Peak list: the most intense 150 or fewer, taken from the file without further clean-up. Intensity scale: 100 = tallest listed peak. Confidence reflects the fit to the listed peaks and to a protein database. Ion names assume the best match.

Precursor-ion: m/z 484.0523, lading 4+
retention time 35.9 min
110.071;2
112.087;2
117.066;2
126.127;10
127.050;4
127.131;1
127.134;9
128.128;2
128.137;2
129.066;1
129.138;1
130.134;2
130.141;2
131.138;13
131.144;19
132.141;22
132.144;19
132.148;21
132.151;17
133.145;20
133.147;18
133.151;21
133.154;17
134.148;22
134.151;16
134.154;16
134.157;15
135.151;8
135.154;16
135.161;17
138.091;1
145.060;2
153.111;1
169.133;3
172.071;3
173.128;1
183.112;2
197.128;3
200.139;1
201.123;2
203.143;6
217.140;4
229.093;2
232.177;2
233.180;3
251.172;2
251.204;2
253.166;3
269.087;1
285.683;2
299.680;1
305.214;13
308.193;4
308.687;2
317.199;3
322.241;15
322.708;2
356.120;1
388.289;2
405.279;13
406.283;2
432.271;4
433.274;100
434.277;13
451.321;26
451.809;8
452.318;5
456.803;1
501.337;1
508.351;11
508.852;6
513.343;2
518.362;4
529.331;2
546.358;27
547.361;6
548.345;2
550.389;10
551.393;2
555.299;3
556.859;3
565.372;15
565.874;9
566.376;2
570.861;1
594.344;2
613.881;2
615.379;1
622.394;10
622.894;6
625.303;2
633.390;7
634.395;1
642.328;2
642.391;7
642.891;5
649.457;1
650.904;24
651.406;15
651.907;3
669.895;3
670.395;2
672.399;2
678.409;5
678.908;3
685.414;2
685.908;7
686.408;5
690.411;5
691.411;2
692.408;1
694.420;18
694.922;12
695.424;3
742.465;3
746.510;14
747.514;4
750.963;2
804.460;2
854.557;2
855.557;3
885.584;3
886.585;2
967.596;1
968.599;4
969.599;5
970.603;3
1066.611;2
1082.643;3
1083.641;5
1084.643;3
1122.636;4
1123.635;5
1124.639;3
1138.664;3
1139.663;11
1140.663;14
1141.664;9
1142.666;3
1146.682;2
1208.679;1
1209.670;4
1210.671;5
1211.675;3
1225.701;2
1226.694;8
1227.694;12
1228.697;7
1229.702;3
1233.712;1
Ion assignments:
- 451.321: y1 +K[TMTpro]
- 550.389: y2 +V
- 649.457: y3 +V
- 746.510: y4 +P
- 451.809: y5(2+) +R
- 508.351: y6(2+) +I
- 565.372: y7(2+) +N
- 622.394: y8(2+) +N
- 650.904: y9(2+) +G
- 694.420: y10(2+) +S
- 750.963: y11(2+) +L
- 433.274: b1 +[TMTpro]-Q
- 546.358: b2 +L
- 633.390: b3 +S
- 690.411: b4 +G
- 804.460: b5 +N
- 594.344: b8(2+) +NIR
- 885.584: y5-17
- 556.859: y7-17(2+)
- 613.881: y8-17(2+)
- 642.391: y9-17(2+)
- 685.414: y10-18(2+)
- 685.908: y10-17(2+)
- 529.331: b2-17
- 615.379: b3-18
- 672.399: b4-18
- 405.279: a1
- 518.362: a2
- 117.066: internal-SG-28
- 127.050: internal-SG-18
- 145.060: internal-SG
- 169.133: internal-PV-28
- 172.071: internal-GN
- 173.128: internal-LS-28
- 183.112: internal-LS-18
- 197.128: internal-PV
- 201.123: internal-LS
- 229.093: internal-NN
- 112.087: imm R-17
- 305.214: intact tag
- 126.127: reporter
- 127.131: reporter
- 127.134: reporter
- 128.128: reporter
- 128.137: reporter
- 129.138: reporter
- 130.134: reporter
- 130.141: reporter
- 131.138: reporter
- 131.144: reporter
- 132.141: reporter
- 132.144: reporter
- 132.148: reporter
- 132.151: reporter
- 133.145: reporter
- 133.147: reporter
- 133.151: reporter
- 133.154: reporter
- 134.148: reporter
- 134.151: reporter
- 134.154: reporter
- 134.157: reporter
- 135.151: reporter
- 135.154: reporter
- 135.161: reporter
- 406.283: a1 isotope
- 434.277: b1 isotope
- 508.852: y6(2+) isotope
- 547.361: b2 isotope
- 551.393: y2 isotope
- 565.874: y7(2+) isotope
- 566.376: y7(2+) 2nd isotope
- 622.894: y8(2+) isotope
- 634.395: b3 isotope
- 642.891: y9-17(2+) isotope
- 651.406: y9(2+) isotope
- 651.907: y9(2+) 2nd isotope
- 686.408: y10-17(2+) isotope
- 691.411: b4 isotope
- 694.922: y10(2+) isotope
- 695.424: y10(2+) 2nd isotope
- 747.514: y4 isotope
- 886.585: y5-17 isotope
Top candidate: [TMTpro]-QLSGNNIRPVVK[TMTpro]
Assignment confidence: 99%
Alternative assignments: nothing close
Theoretical neutral mass: 1932.1766 Da | Matched intensity: 77% | Cleavages seen: 11 of 11 | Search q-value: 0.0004 | Protein: Myoferlin (MYOF, Q9NZM1) | Protein positions: 210-221 | Species: Homo sapiens | Residues the ladder does not order: none

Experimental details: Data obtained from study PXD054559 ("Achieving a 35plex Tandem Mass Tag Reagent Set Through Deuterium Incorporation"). Organism: Homo sapiens. Conditions of this sample: material: cells. Peptides were generated by digestion with trypsin. Fragmented using HCD.